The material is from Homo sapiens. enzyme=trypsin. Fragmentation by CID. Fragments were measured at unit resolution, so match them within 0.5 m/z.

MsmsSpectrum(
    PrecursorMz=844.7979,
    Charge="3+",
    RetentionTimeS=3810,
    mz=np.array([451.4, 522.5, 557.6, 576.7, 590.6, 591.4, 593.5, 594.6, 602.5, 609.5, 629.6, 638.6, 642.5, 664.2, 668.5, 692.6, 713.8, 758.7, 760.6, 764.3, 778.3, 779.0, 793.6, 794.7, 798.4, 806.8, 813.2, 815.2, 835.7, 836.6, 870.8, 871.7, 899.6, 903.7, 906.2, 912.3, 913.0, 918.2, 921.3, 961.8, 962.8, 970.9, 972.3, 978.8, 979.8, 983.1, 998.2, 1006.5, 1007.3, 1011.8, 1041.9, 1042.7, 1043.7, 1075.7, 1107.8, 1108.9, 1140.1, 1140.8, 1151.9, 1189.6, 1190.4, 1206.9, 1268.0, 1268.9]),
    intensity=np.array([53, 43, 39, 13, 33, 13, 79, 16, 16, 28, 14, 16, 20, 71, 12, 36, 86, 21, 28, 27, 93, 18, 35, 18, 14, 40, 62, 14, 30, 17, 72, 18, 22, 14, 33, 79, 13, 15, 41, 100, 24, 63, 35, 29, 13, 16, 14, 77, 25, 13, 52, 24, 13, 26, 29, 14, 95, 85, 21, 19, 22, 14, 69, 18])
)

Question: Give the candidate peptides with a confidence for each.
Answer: (tmtpro)-FVTSTSDHFVEGQTVAAK(tmtpro) - high

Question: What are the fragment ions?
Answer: 451.4 = y_1; 522.5 = y_2; 593.5 = y_3; 692.6 = y_4; 793.6 = y_5; 978.8 = y_7; 1107.8 = y_8; 1206.9 = y_9; 1042.7 = b_7; 590.6 = b_8²⁺; 664.2 = b_9²⁺; 713.8 = b_10²⁺; 778.3 = b_11²⁺; 806.8 = b_12²⁺; 870.8 = b_13²⁺; 921.3 = b_14²⁺; 970.9 = b_15²⁺; 1006.5 = b_16²⁺; 1041.9 = b_17²⁺; 903.7 = y_6-H2O; 668.5 = y_10-H2O²⁺; 899.6 = a_6; 594.6 = y_3 isotope; 794.7 = y_5 isotope; 979.8 = y_7 isotope; 1043.7 = b_7 isotope; 1108.9 = y_8 isotope

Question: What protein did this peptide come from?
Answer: Protein RRP5 homolog (PDCD11, Q14690), residues 765 to 782.

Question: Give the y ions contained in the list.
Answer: y1, y2, y3, y4, y5, y7, y8 and y9.